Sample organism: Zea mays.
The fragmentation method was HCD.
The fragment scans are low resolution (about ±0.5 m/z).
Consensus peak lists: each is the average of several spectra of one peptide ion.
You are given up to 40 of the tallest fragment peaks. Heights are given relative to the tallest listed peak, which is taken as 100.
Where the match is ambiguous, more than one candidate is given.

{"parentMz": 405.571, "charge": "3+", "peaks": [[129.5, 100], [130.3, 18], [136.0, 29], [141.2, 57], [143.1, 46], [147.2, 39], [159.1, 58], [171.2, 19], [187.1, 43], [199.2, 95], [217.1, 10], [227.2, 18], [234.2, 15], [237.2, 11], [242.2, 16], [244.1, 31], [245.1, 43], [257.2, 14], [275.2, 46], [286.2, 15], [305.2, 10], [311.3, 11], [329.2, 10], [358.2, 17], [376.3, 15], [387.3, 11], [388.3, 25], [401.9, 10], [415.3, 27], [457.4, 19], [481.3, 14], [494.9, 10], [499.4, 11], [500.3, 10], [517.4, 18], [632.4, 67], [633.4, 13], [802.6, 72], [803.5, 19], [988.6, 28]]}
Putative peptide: IIGEGIDEIKK (secure)
Monoisotopic mass: 1213.6918 Da
Share of listed intensity explained: 45%
Bonds covered: 8 of 10
Stretches of unproven order: G5-I6
Fragment ions:
y1+ 147.2
a2+ 199.2
b2+ 227.2
y2-H2O+ 257.2
y2+ 275.2
y8+++ 311.3
y3+ 388.3
y7++ 401.9
y8-H2O++ 457.4
y9++ 494.9
y4-H2O+ 499.4
y4+ 517.4
y5+ 632.4
y5+ isotope 633.4
y7+ 802.6
y7+ isotope 803.5
y9+ 988.6